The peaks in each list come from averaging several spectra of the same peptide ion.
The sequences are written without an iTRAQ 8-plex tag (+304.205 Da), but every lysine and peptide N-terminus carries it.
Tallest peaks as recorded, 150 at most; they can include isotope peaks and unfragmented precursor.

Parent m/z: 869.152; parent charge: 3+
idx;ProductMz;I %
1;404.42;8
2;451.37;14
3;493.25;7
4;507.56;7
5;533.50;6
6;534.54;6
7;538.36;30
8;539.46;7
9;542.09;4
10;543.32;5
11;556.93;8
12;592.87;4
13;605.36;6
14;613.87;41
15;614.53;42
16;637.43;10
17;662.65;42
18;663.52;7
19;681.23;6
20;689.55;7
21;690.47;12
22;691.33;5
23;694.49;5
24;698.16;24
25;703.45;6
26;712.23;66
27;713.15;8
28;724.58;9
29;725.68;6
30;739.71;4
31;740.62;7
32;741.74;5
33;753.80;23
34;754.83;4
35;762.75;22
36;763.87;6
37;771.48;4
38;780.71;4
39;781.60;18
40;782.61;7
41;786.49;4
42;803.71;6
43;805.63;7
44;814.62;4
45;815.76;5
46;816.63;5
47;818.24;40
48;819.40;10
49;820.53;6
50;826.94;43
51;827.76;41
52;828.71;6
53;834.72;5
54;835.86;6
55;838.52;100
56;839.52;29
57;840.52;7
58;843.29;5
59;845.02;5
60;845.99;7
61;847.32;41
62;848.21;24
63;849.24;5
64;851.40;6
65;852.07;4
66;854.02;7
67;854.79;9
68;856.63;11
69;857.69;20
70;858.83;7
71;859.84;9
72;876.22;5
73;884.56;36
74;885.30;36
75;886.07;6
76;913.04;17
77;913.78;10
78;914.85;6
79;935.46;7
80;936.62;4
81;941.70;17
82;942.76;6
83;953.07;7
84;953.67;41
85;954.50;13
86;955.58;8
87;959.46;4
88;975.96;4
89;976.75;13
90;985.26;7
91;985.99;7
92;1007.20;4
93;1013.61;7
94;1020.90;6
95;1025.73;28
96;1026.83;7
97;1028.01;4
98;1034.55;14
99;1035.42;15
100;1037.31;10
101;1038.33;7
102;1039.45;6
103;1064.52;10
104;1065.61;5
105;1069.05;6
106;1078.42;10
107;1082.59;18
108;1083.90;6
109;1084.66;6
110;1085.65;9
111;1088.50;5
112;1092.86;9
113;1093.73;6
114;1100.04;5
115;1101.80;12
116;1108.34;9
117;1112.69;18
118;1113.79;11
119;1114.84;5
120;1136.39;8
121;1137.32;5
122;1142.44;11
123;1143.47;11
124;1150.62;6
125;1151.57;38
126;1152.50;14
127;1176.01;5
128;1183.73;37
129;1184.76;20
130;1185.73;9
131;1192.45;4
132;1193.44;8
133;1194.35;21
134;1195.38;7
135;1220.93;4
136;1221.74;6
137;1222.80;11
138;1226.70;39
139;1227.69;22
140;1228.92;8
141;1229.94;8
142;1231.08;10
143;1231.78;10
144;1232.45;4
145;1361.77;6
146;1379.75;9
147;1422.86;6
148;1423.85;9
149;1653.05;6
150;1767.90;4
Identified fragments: 451.37 y1, 538.36 y2, 637.43 y3, 724.58 y4, 781.60 y5, 838.52 y6, 953.67 y7, 1082.59 y8, 1183.73 y9, 1379.75 y11, 690.47 y11++, 1037.31 y17++, 1101.80 y18++, 404.42 b1, 689.55 b3, 786.49 b4, 1013.61 b6, 1112.69 b7, 556.93 b7++, 1226.70 b8, 613.87 b8++, 662.65 b9++, 1422.86 b10, 712.23 b10++, 762.75 b11++, 1653.05 b12, 826.94 b12++, 1767.90 b13, 884.56 b13++, 913.04 b14++, 941.70 b15++, 1034.55 b17++, 1078.42 b18++, 1064.52 y8-H2O, 818.24 b12-H2O++, 1025.73 b17-H2O++, 539.46 y2 iso1, 782.61 y5 iso1, 839.52 y6 iso1, 954.50 y7 iso1, 1113.79 b7 iso1, 1184.76 y9 iso1, 1227.69 b8 iso1
Top hit: VERPQVVNPVTEN[Deamidated]GGSVSK
Posterior probability: 0.99
Next best: n/a
PTMs: deamidation on N13; Monoisotopic mass: 2604.4333 Da; Matched intensity: 49%; From protein: Protein CLMP1 (CLMP1, O48802); Stretches of unproven order: Q5-V6

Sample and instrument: The origin of the sample is Arabidopsis thaliana. Which fragmentation method? CID. Fragment masses are of low resolution, good to about 0.5 m/z.